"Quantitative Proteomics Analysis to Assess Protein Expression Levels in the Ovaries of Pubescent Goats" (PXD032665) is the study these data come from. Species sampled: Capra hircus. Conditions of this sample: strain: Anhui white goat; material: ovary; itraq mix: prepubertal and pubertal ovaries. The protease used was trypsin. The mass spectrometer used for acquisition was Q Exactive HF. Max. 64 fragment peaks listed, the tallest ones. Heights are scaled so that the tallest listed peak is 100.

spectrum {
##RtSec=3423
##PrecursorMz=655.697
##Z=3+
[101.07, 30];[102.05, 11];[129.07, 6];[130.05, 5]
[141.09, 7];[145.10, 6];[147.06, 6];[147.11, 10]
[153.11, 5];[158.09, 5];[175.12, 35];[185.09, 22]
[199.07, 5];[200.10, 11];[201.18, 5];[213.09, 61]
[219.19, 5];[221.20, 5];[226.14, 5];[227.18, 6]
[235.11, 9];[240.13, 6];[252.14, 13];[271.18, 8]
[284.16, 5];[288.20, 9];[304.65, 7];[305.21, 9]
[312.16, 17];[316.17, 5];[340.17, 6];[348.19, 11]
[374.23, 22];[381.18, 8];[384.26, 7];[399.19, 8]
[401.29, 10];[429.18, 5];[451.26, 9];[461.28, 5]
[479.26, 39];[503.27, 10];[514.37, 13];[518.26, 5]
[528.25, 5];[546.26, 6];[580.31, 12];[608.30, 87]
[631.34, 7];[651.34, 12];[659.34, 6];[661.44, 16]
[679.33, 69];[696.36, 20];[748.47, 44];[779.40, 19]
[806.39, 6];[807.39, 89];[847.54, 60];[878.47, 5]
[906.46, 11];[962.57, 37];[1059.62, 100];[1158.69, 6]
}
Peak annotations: 175.12 (y1 +R), 288.20 (y2 +L), 401.29 (y3 +L), 514.37 (y4 +L), 661.44 (y5 +F), 748.47 (y6 +S), 847.54 (y7 +V), 962.57 (y8 +D), 1059.62 (y9 +P), 1158.69 (y10 +V), 479.26 (b1 +[+304.2054]-C[+71.0371]), 608.30 (b2 +E), 679.33 (b3 +A), 807.39 (b4 +Q), 906.46 (b5 +V), 158.09 (y1-NH3), 271.18 (y2-NH3), 384.26 (y3-NH3), 451.26 (a1), 580.31 (a2), 651.34 (a3), 779.40 (a4), 878.47 (a5), 185.09 (internal PD-CO), 200.10 (internal AQ), 213.09 (internal PD), 227.18 (internal LL), 235.11 (internal SF), 312.16 (internal VPD), 348.19 (internal SFL), 399.19 (internal PDVS), 461.28 (internal SFLL), 546.26 (internal PDVSF), 659.34 (internal PDVSFL), 101.07 (immonium Q), 102.05 (immonium E)
Peptide call: [+304.2054]-C[+71.0371]EAQVPDVSFLLLR (90%)
Modifications: an iTRAQ 8-plex tag on the N-terminus and propionamide on C1 | Theoretical neutral mass: 1964.0708 Da | Cleavages seen: 13 of 13 | Measured neutral mass: 1964.069 Da | Order not fixed by the main ion series: none